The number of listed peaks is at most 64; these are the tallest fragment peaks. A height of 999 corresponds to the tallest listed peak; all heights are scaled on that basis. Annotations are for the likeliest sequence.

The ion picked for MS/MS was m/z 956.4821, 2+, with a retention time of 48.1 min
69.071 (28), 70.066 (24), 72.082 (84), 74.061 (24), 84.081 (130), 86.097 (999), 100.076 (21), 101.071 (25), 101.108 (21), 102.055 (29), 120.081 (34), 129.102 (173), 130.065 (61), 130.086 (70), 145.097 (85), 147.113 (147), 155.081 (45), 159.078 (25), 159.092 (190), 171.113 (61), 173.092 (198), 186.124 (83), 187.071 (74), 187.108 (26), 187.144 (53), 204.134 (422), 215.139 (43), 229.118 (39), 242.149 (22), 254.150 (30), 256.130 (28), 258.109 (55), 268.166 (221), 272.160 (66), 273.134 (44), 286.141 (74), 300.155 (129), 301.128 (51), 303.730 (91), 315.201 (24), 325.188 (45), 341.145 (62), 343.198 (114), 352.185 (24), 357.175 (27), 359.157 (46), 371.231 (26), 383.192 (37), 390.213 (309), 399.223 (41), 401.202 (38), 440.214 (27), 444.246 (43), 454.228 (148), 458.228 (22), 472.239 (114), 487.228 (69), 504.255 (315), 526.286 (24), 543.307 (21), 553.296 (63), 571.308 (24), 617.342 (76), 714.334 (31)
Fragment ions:
147.113: y1
204.134: y2
390.213: y3
504.255: y4
617.342: y5
173.092: b2
343.198: b4
472.239: b5
571.308: b6
129.102: y1-H2O
130.086: y1-NH3
186.124: y2-H2O
187.108: y2-NH3
487.228: y4-NH3
155.081: b2-H2O
268.166: b3-H2O
325.188: b4-H2O
454.228: b5-H2O
553.296: b6-H2O
145.097: a2
315.201: a4
444.246: a5
159.078: int. GE-CO
171.113: int. IG
187.071: int. GE
187.144: int. TI-CO
215.139: int. TI
229.118: int. EV
254.150: int. TIG-H2O
272.160: int. TIG
273.134: int. NW-CO
286.141: int. GEV
300.155: int. IGE
301.128: int. NW
399.223: int. IGEV
401.202: int. TIGE
72.082: immonium V
74.061: immonium T
84.081: immonium K-NH3
86.097: immonium L/I
101.108: immonium K
102.055: immonium E
159.092: immonium W
Candidates:
1. ATIGEVGNSEHSLINWGK: 99%
Calculated mass: 1910.9486 Da
Error: +0.5 ppm
Bonds covered: 9 of 17
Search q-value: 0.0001
Protein's organism: Fructobacillus tropaeoli
Order taken from the database: A1-T2, I3-G4, G7-L13

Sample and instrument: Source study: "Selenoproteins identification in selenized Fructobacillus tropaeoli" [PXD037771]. The sample material stems from Fructobacillus tropaeoli. Conditions of this sample: strain: CRL 2034; material: cell-free extract; medium: MRSf; time: 24 h growth; extract: size-exclusion chromatography selenium peak fraction, trypsin digest. Digestion was done with trypsin. Fragmentation by HCD; spectra measured on Q Exactive HF.